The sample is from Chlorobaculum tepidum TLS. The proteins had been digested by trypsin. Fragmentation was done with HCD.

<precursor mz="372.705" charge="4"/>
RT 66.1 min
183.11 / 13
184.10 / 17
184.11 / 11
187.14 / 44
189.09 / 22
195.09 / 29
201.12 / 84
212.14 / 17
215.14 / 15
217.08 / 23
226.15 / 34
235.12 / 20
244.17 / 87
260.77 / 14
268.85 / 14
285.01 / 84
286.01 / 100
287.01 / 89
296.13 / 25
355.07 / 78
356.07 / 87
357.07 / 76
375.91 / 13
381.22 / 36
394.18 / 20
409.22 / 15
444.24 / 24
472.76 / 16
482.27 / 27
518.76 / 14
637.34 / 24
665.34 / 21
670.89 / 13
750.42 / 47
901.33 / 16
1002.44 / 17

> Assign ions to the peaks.
244.17 = y2, 381.22 = y3, 637.34 = y5, 750.42 = y6, 444.24 = y7^2, 472.76 = y8^2, 215.14 = b2, 226.15 = y2-H2O, 187.14 = a2, 296.13 = internal TGH, 394.18 = internal QQH, 409.22 = internal LTGH

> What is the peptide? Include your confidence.
* ITDLTGHLQQHPK (confidence 99%)

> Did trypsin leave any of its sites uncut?
The peptide contains none.

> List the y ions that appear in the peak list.
y2, y3, y5, y6, y7 and y8.

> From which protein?
Small ribosomal subunit protein uS15 (rpsO, Q8KFS7), residues 36 to 48.

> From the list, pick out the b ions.
b2.